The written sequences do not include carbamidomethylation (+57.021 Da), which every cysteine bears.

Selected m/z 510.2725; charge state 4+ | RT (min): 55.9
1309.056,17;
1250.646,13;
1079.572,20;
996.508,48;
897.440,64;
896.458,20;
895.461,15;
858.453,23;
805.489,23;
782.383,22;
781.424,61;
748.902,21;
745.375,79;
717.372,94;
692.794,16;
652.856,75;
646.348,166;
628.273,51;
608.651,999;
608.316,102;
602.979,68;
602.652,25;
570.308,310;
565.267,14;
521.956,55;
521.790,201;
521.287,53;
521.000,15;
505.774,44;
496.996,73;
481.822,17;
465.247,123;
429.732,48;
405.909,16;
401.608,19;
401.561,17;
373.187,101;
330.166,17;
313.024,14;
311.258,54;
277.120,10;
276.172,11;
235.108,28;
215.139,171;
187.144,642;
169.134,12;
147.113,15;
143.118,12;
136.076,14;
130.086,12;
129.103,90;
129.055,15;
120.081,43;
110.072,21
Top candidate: TLDFKEYVIALHMTTAGK
Match confidence: firm, 99%
Also possible: none close
Molecular formula: C93H148N22O27S
Precursor error: +0.2 ppm
Matched intensity: 84%
Bond coverage: 13 of 17
From protein: Recoverin (RCVRN, P35243)
Species: Homo sapiens
Identified fragments:
110.072,Imm-H
120.081,Imm-F
129.103,y(1)-H2O
130.086,y(1)-NH3
136.076,Imm-Y
147.113,y(1)
187.144,a(2)
215.139,b(2)
276.172,internal-FK
330.166,b(3)
373.187,y(7)²⁺
429.732,y(8)²⁺
465.247,y(9)²⁺
505.774,p-H2O⁴⁺
521.287,y(14)³⁺
521.790,y(10)²⁺
570.308,y(15)³⁺
608.316,y(6)
608.651,y(16)³⁺
646.348,y(17)³⁺
652.856,y(12)²⁺
717.372,y(13)²⁺
745.375,y(7)
781.424,y(14)²⁺
858.453,y(8)
897.440,b(7)
996.508,b(8)

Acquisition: Organism: Homo sapiens. Fragmentation by HCD.